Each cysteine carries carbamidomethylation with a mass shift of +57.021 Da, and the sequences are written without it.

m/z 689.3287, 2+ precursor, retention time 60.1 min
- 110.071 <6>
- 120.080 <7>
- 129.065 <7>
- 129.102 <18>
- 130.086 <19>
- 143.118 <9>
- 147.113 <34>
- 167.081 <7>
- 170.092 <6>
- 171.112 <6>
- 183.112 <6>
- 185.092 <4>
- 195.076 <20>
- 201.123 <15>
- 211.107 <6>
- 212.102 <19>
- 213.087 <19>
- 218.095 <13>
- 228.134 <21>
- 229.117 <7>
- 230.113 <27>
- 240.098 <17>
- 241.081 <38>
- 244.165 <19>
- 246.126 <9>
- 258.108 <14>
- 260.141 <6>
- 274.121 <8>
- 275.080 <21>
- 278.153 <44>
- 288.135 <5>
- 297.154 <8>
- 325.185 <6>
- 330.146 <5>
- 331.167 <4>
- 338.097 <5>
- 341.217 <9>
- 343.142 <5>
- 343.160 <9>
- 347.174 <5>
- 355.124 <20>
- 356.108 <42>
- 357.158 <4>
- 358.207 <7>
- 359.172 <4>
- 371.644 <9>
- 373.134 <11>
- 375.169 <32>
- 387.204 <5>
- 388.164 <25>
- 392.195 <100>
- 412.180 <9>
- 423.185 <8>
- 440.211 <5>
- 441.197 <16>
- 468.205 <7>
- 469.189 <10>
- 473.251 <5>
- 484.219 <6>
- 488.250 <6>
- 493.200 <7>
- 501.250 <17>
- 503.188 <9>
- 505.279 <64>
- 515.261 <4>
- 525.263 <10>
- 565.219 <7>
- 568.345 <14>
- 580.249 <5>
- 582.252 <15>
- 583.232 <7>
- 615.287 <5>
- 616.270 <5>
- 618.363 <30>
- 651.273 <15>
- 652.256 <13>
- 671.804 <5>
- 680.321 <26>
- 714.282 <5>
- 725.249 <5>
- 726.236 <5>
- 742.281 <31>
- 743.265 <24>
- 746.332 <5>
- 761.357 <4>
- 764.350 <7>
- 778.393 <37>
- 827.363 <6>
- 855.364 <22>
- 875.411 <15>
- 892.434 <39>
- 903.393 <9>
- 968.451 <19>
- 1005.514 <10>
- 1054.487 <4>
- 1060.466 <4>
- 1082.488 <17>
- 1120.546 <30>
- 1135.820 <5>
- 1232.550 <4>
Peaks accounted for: 392.195 -> y3, 505.279 -> y4, 278.153 -> y2, 356.108 -> b3-NH3, 892.434 -> y7, 241.081 -> b2-NH3, 778.393 -> y6, 147.113 -> y1, 375.169 -> y3-NH3, 742.281 -> b6-H2O, 1120.546 -> y9, 618.363 -> y5, 230.113 -> a2, 680.321 -> parent-H2O²⁺, 388.164 -> internal-LNC, 743.265 -> b6-NH3, 855.364 -> b7-H2O, 228.134 -> internal-LN, 275.080 -> internal-NC, 355.124 -> b3-H2O, 968.451 -> b8-H2O, 130.086 -> y1-NH3, 129.102 -> y1-H2O, 1082.488 -> b9-H2O, 240.098 -> b2-H2O, 501.250 -> internal-LNCI, 201.123 -> internal-DL-CO, 582.252 -> b5-H2O, 875.411 -> y7-NH3, 258.108 -> b2, 373.134 -> b3, 1005.514 -> y8, 469.189 -> b4-NH3, 246.126 -> internal-CI-CO, 341.217 -> internal-IIN, 503.188 -> internal-DLNC, 343.160 -> internal-DLN, 274.121 -> internal-CI, 229.117 -> internal-DL, 583.232 -> b5-NH3, 468.205 -> b4-H2O, 260.141 -> y2-H2O, 488.250 -> y4-NH3, 387.204 -> internal-CII, 359.172 -> internal-INM
Top hit: QEDLNCIINMK
Est. probability: 99%
Other contenders: none
Chemical formula: C56H96N16O20S2; Calculated monoisotopic mass: 1376.6428 Da; Precursor error: +0.0 ppm; Backbone bonds with an ion: 9 of 10; Measured neutral mass: 1376.643 Da; Order taken from the database: Q1-E2

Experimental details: Sample origin: Homo sapiens. The sample: clinical group: histologically normal; time: adult; material: B cells; extract: basic reversed-phase peptide fractionation; method: basic reversed-phase fractionation, LTQ Orbitrap Elite; fraction: 08. Ion dissociation was performed by HCD.